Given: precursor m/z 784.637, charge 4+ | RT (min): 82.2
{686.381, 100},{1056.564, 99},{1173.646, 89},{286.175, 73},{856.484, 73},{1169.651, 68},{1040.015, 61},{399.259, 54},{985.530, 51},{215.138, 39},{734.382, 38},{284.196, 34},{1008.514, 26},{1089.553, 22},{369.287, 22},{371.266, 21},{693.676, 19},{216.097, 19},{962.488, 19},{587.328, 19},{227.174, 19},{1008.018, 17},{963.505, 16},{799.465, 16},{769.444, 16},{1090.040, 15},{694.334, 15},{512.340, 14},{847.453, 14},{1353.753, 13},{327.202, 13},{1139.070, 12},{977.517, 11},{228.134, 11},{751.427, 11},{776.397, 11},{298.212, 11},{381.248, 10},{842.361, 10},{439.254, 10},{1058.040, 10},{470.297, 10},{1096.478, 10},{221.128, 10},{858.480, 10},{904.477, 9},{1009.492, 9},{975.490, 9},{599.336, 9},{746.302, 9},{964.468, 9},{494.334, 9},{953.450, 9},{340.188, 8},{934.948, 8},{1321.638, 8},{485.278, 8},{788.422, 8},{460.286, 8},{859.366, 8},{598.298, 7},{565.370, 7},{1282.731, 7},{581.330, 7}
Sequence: NTDSDVNLVVPLEVIKGDHEFTDYM[Oxidation]IR
Match confidence: probable, 90%
Other candidates: nothing close
Calculated monoisotopic mass: 3134.5230 Da
Species: Homo sapiens
Peak annotations: 1040.02 = y17^2, 1008.51 = y17-64^2 iso1, 1089.55 = y18^2, 693.68 = y17^3, 216.10 = b2, 1008.02 = y17-64^2, 1139.07 = y19^2, 842.36 = b8-17, 746.30 = b7, 934.95 = y15^2, 859.37 = b8, 598.30 = y4
Likely co-fragmented peptide: TIAIIAEGIPEALTR, charge 2, m/z 784.46; its peaks: 215.14 = b2, 286.18 = b3, 399.26 = b4, 460.29 = y4, 512.34 = b5, 686.38 = y6, 769.44 = b8, 799.47 = y7, 856.48 = y8, 985.53 = y9, 1056.56 = y10, 1169.65 = y11, 1282.73 = y12

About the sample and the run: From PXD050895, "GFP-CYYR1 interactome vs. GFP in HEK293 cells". The biological material was derived from Homo sapiens. Conditions of this sample: strain: HEK293; material: cell lysate; extract: GFP-Trap affinity pull-down. Cleaved with trypsin. For these measurements the instrument was Q Exactive HF-X and fragmentation was done by HCD.